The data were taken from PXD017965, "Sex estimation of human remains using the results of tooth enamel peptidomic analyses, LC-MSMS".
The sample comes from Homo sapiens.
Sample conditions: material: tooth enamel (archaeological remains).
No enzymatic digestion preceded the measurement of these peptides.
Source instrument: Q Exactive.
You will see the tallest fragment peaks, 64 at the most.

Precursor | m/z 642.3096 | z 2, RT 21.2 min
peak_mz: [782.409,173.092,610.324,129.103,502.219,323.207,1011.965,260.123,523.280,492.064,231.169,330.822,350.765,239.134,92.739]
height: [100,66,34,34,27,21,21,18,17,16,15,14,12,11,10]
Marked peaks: y2 173.092; y3 260.123; internal PPK 323.207; b4 502.219; internal PPKAES 610.324; y8 782.409
First choice: KEEDPPKAESPG
Confidence in the match: 90%
Modifications: none; Formula: C54H86N14O22; Monoisotopic mass: 1282.6041 Da; Precursor mass error: +0.4 ppm; Explained intensity: 64%; Bond coverage: 3 of 11; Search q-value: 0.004; Source protein: Enamelin (ENAM, Q9NRM1); Location: 228-239; Observed mass: 1282.605 Da; Order not fixed by the main ion series: K1-D4, P5-E9, P11-G12